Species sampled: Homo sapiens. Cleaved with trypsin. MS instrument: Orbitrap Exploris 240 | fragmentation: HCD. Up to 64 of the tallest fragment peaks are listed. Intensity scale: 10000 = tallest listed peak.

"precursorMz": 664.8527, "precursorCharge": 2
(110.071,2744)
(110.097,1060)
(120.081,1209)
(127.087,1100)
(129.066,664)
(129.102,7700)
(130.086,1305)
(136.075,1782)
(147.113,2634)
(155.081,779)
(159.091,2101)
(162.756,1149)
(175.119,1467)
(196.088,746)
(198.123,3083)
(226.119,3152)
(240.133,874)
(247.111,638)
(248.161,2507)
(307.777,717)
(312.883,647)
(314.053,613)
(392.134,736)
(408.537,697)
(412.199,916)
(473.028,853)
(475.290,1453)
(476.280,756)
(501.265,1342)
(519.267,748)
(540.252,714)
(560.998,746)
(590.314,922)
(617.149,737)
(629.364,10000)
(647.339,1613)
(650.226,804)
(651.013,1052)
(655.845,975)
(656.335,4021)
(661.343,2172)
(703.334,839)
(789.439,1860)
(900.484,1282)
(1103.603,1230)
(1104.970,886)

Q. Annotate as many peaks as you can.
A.
  127.087 a1
  129.102 y1-H2O
  130.086 y1-NH3
  147.113 y1
  155.081 b1
  159.091 Imm-W
  198.123 a2
  226.119 b2
  248.161 y2
  412.199 b3
  475.290 y4
  540.252 b4
  590.314 y5
  655.845 precursor-H2O++
  656.335 precursor-NH3++
  661.343 y6
  789.439 y7
  900.484 y8-NH3
  1103.603 y9

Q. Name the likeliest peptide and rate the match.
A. [Delta:H(2)C(2)]-QAWQKADINTK (prob. 0.90)

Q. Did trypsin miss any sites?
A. Number missed: 1, directly after K5.